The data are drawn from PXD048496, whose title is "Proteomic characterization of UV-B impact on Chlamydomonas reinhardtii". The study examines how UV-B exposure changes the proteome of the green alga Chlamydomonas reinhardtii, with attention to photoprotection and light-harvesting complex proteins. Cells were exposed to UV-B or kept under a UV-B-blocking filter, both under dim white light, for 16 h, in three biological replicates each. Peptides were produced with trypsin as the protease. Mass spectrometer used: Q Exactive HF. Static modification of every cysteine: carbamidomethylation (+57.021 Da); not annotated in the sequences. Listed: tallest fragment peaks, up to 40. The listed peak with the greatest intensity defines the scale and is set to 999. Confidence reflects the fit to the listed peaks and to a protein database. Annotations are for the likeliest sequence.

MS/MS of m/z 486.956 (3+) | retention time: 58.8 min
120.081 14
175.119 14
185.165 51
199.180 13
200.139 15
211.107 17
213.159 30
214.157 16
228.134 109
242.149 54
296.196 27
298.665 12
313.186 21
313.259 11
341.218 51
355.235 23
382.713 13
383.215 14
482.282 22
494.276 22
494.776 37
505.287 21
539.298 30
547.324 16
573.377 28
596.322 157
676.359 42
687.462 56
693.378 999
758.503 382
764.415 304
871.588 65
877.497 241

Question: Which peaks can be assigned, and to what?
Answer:
175.119: y1
482.282: y4
539.298: y5
596.322: y6
298.665: y6 2+
693.378: y7
764.415: y8
382.713: y8 2+
877.497: y9
228.134: b2
341.218: b3
211.107: b2-NH3
200.139: a2
242.149: internal LQ
313.186: internal QLA
355.235: internal LLQ

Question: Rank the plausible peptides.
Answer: LNLLQLAPGGHLGR
Posterior probability: 0.99

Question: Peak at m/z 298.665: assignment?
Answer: That's y6 2+ at m/z 298.665, in other words the last 6 residues (GGHLGR), charge 2+.